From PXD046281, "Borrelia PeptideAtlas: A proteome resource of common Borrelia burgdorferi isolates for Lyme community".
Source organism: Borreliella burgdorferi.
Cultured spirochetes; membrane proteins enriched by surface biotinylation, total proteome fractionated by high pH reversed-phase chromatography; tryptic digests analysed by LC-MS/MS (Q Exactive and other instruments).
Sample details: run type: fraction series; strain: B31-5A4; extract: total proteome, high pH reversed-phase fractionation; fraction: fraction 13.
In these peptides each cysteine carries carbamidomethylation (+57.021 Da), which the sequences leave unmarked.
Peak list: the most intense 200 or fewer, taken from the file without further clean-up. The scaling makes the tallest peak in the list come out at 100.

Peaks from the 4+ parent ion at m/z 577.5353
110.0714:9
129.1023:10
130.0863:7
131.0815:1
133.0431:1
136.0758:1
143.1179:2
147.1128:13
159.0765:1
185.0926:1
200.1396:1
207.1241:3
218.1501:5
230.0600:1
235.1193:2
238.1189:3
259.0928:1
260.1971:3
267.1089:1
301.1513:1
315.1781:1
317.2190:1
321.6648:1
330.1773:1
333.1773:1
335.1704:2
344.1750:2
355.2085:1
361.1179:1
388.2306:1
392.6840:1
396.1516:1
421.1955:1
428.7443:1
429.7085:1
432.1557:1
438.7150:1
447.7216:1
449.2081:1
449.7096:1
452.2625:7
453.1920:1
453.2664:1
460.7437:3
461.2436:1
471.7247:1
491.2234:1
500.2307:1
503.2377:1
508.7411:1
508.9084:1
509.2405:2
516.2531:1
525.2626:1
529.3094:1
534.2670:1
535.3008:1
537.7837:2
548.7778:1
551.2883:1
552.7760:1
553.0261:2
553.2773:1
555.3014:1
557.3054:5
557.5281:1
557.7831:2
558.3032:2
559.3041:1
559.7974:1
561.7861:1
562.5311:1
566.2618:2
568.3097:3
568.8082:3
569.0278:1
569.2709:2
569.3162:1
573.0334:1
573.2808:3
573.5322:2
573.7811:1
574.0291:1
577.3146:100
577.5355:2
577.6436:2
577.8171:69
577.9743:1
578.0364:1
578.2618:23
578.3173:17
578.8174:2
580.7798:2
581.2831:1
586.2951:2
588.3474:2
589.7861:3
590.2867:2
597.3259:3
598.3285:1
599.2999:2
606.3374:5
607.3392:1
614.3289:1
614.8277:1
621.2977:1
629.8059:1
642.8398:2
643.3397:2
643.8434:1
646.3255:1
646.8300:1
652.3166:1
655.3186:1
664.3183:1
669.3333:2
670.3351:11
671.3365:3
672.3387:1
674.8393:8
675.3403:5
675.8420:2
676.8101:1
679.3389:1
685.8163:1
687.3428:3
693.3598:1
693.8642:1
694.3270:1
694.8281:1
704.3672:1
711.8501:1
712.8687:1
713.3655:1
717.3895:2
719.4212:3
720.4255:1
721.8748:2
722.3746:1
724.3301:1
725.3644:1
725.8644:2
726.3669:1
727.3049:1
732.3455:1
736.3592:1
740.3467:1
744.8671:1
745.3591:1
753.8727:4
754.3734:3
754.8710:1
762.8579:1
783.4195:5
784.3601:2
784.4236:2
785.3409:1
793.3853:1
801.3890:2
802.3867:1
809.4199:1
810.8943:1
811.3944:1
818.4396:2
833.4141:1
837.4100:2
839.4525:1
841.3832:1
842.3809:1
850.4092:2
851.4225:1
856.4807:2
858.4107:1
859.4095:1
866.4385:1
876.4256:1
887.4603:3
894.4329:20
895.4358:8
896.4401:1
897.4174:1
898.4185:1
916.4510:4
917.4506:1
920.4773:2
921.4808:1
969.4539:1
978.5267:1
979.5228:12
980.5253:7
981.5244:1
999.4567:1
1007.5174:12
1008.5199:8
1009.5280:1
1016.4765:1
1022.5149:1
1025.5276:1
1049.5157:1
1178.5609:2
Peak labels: 147.1128 y1, 670.3351 y6, 129.1023 y1-H2O, 110.0714 Imm-H, 674.8393 y12++, 130.0863 y1-NH3, 452.2625 y4, 675.3403 y12++ iso1, 218.1501 y2, 783.4195 y7, 606.3374 y6-CH4SO, 753.8727 y14++, 719.4212 y7-CH4SO, 671.3365 y6 iso1, 754.3734 y14++ iso1, 460.7437 y8++, 589.7861 y10++, 573.2808 p-NH3++++, 573.5322 p-NH3++++ iso1, 509.2405 int. IEEH, 642.8398 y12-CH4SO++, 784.4236 y7 iso1, 856.4807 y8-CH4SO, 143.1179 a1, 669.3333 b5-NH3, 920.4773 y8, 577.5355 p++++, 590.2867 y10++ iso1, 801.3890 b6, 675.8420 y12++ iso2, 643.3397 y12-CH4SO++ iso1, 557.7831 y10-CH4SO++, 335.1704 b5-NH3++, 580.7798 y10-H2O++, 721.8748 y14-CH4SO++, 784.3601 b6-NH3, 599.2999 y5, 1178.5609 y10, 607.3392 y6-CH4SO iso1, 453.2664 y4 iso1, 811.3944 y15++, 722.3746 y14-CH4SO++ iso1, 646.3255 y11++, 720.4255 y7-CH4SO iso1, 573.0334 p-H2O++++, 573.7811 p-NH3++++ iso2, 581.2831 y10-H2O++ iso1, 685.8163 b12-NH3++, 693.3598 y13-CH4SO++, 744.8671 y14-H2O++, 614.3289 y11-CH4SO++, 535.3008 y5-CH4SO, 500.2307 b9-NH3++, 1049.5157 y9, 762.8579 b13++, 841.3832 b7-NH3, 694.8281 b12++ iso1, 858.4107 b7, 921.4808 y8 iso1, 694.3270 b12++, 643.8434 y12-CH4SO++ iso2, 461.2436 y8++ iso1, 1016.4765 b9, 396.1516 int. EEH, 525.2626 y9++, 516.2531 y9-H2O++, 421.1955 b7-NH3++, 802.3867 b6 iso1, 754.8710 y14++ iso2, 999.4567 b9-NH3, 428.7443 y8-CH4SO++, 693.8642 y13-CH4SO++ iso1, 646.8300 y11++ iso1, 672.3387 y6 iso2, 629.8059 b11++, 392.6840 b6-NH3++, 725.3644 y13++, 453.1920 int. AM(+15.99)PH, 810.8943 b14-NH3++, 429.7085 b7++, 508.7411 b9++, 508.9084 b13+++, 574.0291 p-NH3++++ iso3, 355.2085 y3, 745.3591 y14-NH3++, 621.2977 b11-NH3++, 842.3809 b7-NH3 iso1, 859.4095 b7 iso1, 614.8277 y11-CH4SO++ iso1, 200.1396 y2-H2O
Shortlist:
* (+42.01)-KREETN(+0.98)GTGIEEHIAM(+15.99)PHAK, high, 90%
Modified residues: acetylation on the N-terminus, deamidation on N6 and oxidation on M16 | Elemental formula: C96H155N29O35S | Precursor error: +6.9 ppm | Bond coverage: 15 of 19 | Residues whose order the peaks leave open: K1-T5